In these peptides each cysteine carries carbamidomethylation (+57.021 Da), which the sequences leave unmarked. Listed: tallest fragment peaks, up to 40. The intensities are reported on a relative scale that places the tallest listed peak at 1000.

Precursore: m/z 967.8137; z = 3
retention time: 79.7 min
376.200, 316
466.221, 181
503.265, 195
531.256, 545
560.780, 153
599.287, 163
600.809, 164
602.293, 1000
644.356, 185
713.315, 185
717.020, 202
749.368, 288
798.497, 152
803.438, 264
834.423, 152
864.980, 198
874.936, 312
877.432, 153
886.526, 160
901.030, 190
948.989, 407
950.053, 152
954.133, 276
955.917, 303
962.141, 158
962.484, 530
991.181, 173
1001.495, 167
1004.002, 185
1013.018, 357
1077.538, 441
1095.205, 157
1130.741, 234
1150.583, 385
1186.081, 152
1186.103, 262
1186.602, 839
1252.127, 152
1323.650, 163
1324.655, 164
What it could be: {"(+26.02)-AGTFQAFEQFGQQLLAHGHYASPEIK": "less likely, 35%", "something unlisted": "more likely than not, 65%"}
Measured neutral mass: 2900.419 Da
Identified fragments:
  531.256 b5
  560.780 y10-H2O++
  602.293 b6
  644.356 y6
  749.368 b7
  962.141 prec-NH3+++
  962.484 prec-NH3+++ 13C
  1001.495 y9
  1004.002 y18-NH3++
  1150.583 y20++
  1186.103 y21++
  1323.650 y23++

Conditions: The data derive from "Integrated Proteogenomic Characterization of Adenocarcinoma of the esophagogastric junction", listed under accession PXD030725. Sample organism: Homo sapiens. The sample: material: esophagogastric junction tissue. Proteins were digested with trypsin. For these measurements the instrument was autoflex.